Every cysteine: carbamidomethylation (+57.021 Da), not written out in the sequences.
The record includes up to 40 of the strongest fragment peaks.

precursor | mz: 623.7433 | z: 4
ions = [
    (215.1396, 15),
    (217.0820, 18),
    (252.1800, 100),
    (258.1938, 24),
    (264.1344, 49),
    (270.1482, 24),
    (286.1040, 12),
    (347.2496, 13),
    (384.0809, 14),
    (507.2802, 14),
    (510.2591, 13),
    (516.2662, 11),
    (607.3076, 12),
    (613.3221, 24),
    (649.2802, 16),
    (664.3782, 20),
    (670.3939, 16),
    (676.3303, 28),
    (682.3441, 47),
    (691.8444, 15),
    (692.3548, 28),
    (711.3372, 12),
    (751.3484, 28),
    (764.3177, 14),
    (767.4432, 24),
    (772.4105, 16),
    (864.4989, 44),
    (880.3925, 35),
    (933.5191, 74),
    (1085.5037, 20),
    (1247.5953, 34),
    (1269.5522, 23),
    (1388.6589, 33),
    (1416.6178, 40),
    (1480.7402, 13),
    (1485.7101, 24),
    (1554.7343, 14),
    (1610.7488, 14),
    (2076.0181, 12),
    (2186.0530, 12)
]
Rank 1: R(+6)IACDEEFS(ph)DS(ph)EDEGEGGR(+6)R(+6) [90%]
PTMs: a heavy SILAC label on R1, phosphorylation on S9, phosphorylation on S11, a heavy SILAC label on R19 and a heavy SILAC label on R20; Calculated monoisotopic mass: 2490.9494 Da; Error: -2.1 ppm; Explained intensity: 13%; Bonds covered: 5 of 19; From protein: Histone deacetylase 2 (HDAC2, Q92769); Organism: Homo sapiens; Neutral mass: 2490.944 Da
Explained peaks:
m/z 772.4105: y(7)
m/z 347.2496: b(3)
m/z 507.2802: b(4)
m/z 751.3484: b(6)
m/z 880.3925: b(7)
m/z 1085.5037: y(10)-H3PO4

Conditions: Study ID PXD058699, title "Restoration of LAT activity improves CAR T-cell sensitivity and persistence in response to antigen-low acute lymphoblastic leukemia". Sample from Homo sapiens. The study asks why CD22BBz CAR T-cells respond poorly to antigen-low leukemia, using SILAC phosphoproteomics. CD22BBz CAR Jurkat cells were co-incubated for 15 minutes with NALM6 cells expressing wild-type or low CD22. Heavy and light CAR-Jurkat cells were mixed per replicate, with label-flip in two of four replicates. Digest: trypsin. For these measurements the instrument was Q Exactive HF-X. Note that fragments of known charge are reported as if singly charged.